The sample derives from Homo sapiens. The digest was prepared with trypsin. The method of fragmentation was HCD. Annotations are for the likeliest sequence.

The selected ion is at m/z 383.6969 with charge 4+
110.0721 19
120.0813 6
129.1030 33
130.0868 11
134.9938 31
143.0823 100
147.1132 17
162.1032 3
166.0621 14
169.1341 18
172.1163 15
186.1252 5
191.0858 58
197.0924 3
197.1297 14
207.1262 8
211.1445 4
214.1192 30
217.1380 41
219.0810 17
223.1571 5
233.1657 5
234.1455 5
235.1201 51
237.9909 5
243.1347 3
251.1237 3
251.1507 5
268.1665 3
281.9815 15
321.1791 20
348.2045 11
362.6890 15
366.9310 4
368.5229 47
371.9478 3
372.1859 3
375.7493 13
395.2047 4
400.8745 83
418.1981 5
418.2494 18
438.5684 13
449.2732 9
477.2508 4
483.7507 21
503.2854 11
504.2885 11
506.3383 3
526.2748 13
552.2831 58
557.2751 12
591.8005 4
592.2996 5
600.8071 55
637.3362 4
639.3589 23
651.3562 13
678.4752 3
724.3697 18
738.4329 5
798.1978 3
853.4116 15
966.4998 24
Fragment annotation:
147.1132 y1 +K
234.1455 y2 +S
321.1791 y3 +S
449.2732 y4 +K
637.3362 y6 +GM
724.3697 y7 +S
362.6890 y7(2+)
853.4116 y8 +E
966.4998 y9 +L
483.7507 y9(2+)
552.2831 y10(2+) +H
368.5229 y10(3+)
600.8071 y11(2+) +P
400.8745 y11(3+)
438.5684 y12(3+) +I
219.0810 b2 +SM
129.1030 y1-H2O
130.0868 y1-NH3
591.8005 y11-H2O(2+)
592.2996 y11-NH3(2+)
191.0858 a2
207.1262 internal PH-CO
211.1445 internal IP
223.1571 internal HL-CO
235.1201 internal PH
243.1347 internal LE
251.1507 internal HL
348.2045 internal IPH
477.2508 internal PHLE
110.0721 imm. H
Match: SMIPHLESGMKSSK
Match probability: 0.99
Close rivals: n/a
Chemical formula: C64H110N18O21S2 | Precursor error: +3.3 ppm | Explained intensity: 58% | Cleavages seen: 11 of 13 | Source protein: Regulator of G-protein signaling 1 (RGS1, Q08116) | Position in protein: 56-69